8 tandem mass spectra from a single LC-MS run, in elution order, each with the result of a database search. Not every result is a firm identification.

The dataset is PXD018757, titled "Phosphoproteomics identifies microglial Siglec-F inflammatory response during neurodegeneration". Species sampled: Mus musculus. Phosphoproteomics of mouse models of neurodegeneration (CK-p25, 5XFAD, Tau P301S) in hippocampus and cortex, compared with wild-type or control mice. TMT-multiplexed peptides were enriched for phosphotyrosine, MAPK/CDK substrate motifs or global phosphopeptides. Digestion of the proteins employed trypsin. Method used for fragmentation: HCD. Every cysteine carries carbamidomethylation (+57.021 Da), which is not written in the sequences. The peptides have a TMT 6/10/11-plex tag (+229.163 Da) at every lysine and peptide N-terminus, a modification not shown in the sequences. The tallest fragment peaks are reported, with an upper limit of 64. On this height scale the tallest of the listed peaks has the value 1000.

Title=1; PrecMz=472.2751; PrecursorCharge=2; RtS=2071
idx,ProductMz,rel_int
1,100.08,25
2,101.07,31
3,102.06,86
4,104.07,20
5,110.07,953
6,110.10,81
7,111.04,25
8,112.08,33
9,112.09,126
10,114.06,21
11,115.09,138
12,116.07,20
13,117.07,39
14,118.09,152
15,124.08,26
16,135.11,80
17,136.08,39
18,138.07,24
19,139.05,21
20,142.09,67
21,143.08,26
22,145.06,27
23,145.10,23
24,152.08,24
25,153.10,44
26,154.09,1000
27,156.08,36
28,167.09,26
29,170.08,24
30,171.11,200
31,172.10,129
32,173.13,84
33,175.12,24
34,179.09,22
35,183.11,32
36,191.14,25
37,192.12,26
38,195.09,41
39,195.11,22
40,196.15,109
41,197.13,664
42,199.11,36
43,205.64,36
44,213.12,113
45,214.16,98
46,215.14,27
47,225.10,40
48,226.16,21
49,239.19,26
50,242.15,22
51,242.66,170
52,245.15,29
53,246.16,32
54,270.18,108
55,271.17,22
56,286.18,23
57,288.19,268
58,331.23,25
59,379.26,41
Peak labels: none made
Candidates: no peptide assigned

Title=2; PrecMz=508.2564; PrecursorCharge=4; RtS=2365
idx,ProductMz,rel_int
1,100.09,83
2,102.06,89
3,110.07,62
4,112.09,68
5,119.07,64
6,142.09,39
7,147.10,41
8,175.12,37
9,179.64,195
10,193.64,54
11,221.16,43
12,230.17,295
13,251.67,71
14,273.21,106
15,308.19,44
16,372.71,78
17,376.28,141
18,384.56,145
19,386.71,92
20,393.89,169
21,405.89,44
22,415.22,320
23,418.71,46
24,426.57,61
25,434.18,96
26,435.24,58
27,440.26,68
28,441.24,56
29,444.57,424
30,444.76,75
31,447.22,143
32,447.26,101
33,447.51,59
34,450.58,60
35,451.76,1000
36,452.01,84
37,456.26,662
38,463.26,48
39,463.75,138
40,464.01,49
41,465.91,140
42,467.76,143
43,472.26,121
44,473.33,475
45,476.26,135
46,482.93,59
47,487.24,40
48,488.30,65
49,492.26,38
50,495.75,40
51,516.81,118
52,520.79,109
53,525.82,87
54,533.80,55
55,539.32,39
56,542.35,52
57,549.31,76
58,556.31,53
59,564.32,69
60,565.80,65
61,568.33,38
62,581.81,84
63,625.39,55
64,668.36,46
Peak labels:
y1: 376.28
y2: 473.33
b1^2+: 193.64
b5^2+: 418.71
b6^2+: 447.22
b7^2+: 495.75
b9^3+: 415.22
y3-98: 542.35
b7-17^2+: 487.24
parent-64^4+: 492.26
imm(E): 102.06
imm(R-17): 112.09
whole tag: 230.17
Candidates:
1. RM[Oxidation]SSEGPPRM[Oxidation]S[Phospho]PK [likely, 80%]
2. something else [unlikely, 20%]

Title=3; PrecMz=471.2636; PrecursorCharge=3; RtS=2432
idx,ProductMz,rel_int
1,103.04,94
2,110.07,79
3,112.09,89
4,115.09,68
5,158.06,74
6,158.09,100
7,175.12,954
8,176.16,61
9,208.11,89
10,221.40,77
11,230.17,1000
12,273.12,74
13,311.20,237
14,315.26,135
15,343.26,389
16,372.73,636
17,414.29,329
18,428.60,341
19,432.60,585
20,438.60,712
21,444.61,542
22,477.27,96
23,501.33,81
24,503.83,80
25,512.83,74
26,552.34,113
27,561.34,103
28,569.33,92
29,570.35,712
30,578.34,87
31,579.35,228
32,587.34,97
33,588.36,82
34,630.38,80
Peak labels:
y1: 175.12
y4^2+: 372.73
b1: 343.26
b2: 414.29
b3: 501.33
y1-17: 158.09
y2-17: 273.12
y3-17: 630.38
b4-98: 570.35
b6-98^2+: 512.83
a1: 315.26
parent-98^3+: 438.60
imm(R-17): 112.09
whole tag: 230.17
Candidates:
1. LASS[Phospho]PKDR [probable, 90%]
Formula: C52[13C]8H105N14[15N]2O20P

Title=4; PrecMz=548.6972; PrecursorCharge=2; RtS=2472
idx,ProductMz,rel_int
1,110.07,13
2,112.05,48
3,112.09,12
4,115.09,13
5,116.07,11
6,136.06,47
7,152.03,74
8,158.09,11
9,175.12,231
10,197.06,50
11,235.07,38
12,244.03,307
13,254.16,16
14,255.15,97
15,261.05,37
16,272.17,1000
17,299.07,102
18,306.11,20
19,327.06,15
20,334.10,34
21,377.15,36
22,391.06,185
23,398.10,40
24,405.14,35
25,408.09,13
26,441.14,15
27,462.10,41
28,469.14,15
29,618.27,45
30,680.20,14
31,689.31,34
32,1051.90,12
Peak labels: none made
Candidates: no confident match

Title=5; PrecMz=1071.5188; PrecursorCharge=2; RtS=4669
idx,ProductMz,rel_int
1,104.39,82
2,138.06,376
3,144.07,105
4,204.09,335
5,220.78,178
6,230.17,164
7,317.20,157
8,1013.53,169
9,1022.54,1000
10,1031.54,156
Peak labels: none made
Candidates: no confident match

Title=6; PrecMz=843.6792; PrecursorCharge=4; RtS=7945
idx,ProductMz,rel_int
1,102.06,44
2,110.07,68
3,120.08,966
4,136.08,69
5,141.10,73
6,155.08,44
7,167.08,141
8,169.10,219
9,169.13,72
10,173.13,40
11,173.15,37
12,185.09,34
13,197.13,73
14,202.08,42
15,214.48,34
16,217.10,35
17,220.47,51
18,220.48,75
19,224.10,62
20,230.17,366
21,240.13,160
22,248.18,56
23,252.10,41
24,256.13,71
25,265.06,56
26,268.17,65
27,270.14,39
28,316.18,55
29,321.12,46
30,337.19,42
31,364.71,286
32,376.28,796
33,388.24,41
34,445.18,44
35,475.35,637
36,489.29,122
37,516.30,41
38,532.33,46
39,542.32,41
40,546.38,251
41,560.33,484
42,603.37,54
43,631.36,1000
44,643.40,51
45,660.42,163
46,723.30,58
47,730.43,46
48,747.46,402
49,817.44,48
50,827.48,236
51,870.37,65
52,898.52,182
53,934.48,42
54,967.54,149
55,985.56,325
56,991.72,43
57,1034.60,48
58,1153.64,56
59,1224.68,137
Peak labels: none made
Candidates: no peptide assigned

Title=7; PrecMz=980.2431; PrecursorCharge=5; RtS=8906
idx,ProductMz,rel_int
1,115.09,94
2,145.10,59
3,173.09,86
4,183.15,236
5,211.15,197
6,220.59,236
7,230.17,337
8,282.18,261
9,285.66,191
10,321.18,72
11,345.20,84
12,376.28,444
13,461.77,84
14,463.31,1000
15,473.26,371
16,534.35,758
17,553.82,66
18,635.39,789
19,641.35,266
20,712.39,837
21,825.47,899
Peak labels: none made
Candidates: unknown

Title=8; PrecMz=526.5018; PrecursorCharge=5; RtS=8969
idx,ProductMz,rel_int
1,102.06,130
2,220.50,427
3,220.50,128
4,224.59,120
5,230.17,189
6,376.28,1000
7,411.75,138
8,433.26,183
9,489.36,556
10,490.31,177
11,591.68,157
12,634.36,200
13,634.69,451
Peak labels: none made
Candidates: no reliable match